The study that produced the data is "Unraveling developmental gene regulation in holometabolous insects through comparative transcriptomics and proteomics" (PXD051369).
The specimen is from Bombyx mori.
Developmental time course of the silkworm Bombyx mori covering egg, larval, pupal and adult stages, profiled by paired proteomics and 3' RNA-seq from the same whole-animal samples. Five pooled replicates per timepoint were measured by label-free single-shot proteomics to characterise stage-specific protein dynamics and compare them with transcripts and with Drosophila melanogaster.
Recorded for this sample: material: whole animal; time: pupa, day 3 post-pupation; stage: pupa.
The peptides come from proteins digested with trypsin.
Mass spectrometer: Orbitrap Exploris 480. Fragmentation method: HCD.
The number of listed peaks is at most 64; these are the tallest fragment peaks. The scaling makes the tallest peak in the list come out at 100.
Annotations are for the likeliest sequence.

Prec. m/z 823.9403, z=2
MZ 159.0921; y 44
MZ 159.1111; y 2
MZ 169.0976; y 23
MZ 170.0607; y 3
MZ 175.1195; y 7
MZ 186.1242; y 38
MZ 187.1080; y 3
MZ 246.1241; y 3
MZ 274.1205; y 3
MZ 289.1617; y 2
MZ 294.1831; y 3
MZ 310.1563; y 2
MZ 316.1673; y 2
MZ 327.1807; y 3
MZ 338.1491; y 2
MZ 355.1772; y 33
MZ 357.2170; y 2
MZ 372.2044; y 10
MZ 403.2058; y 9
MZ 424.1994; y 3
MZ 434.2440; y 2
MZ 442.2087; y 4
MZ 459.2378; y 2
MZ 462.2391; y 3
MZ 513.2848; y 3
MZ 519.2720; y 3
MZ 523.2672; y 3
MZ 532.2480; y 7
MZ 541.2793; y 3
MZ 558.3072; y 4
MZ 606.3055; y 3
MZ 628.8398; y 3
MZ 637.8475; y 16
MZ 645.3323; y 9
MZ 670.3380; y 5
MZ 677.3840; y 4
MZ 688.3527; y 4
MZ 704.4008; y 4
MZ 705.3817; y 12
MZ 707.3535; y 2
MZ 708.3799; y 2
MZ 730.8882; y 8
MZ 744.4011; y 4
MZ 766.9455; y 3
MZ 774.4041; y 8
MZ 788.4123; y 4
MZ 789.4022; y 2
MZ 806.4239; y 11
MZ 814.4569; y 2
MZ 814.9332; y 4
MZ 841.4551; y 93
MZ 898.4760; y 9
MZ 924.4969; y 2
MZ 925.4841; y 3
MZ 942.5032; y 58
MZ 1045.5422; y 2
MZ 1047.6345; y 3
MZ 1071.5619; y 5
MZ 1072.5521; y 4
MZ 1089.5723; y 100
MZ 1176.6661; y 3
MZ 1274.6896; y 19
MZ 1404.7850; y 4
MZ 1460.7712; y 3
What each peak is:
mz,ion
1089.5723,y9+
841.4551,y7+
942.5032,y8+
159.0921,imm(W)
355.1772,b3-H2O+
169.0976,b2-H2O+
1274.6896,y10+
637.8475,y10++
806.4239,b6+
372.2044,WK[Carbamidomethyl] internal
403.2058,y3+
645.3323,y5+
730.8882,y11++
774.4041,y12++
175.1195,y1+
532.2480,y4+
1071.5619,y9-H2O+
814.9332,precursor-H2O++
788.4123,b6-H2O+
1072.5521,y9-NH3+
688.3527,b5-NH3+
558.3072,b4+
744.4011,y6+
519.2720,WK[Carbamidomethyl]F internal
925.4841,y8-NH3+
1460.7712,y11+
541.2793,b4-NH3+
274.1205,SW internal
246.1241,SW-CO internal
187.1080,b2+
606.3055,SWK[Carbamidomethyl]F internal
628.8398,y10-H2O++
459.2378,SWK[Carbamidomethyl] internal
789.4022,b6-NH3+
434.2440,K[Carbamidomethyl]FT internal
924.4969,y8-H2O+
289.1617,y2+
159.1111,a2+
Best hit: VSWK[Carbamidomethyl]FTPVLENNR 0.90
Modifications: carbamidomethylation on K4
Molecular formula: C75H115N21O21
Monoisotopic mass: 1645.8576 Da
Bonds covered: 12 of 12
Order taken from the database: none